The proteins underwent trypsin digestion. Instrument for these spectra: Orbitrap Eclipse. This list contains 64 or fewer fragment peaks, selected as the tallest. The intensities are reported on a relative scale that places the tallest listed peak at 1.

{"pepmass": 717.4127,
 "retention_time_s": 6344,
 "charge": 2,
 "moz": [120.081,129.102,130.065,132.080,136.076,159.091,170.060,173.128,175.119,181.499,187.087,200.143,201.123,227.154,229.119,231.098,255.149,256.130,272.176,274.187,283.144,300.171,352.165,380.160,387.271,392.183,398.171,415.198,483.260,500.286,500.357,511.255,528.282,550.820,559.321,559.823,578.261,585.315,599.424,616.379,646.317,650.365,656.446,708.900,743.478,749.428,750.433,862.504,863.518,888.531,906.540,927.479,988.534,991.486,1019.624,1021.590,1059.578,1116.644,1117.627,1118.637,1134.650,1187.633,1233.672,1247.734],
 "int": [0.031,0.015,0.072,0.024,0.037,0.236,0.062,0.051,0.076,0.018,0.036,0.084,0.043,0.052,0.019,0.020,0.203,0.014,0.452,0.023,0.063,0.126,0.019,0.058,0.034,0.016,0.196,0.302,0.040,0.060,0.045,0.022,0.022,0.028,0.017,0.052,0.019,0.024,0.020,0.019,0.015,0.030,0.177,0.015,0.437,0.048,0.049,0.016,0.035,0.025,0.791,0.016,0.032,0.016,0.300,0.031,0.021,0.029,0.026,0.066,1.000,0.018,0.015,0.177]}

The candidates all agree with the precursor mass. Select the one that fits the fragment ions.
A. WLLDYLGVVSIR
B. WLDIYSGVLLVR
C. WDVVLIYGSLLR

Pick B, WLDIYSGVLLVR. Match counts for b and y ions: 8 for A, 14 for B and 2 for C.

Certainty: 0.99
What each peak is: 136.076 = imm(Y) | 159.091 = imm(W) | 175.119 = y1+ | 201.123 = int. LD-CO | 229.119 = int. LD | 272.176 = a2+ | 274.187 = y2+ | 300.171 = b2+ | 387.271 = y3+ | 392.183 = int. DIY | 415.198 = b3+ | 500.286 = a4+ | 500.357 = y4+ | 528.282 = b4+ | 559.321 = y10-NH3++ | 599.424 = y5+ | 656.446 = y6+ | 708.900 = precursor-NH3++ | 743.478 = y7+ | 888.531 = y8-H2O+ | 906.540 = y8+ | 1019.624 = y9+ | 1116.644 = y10-H2O+ | 1117.627 = y10-NH3+ | 1134.650 = y10+ | 1247.734 = y11+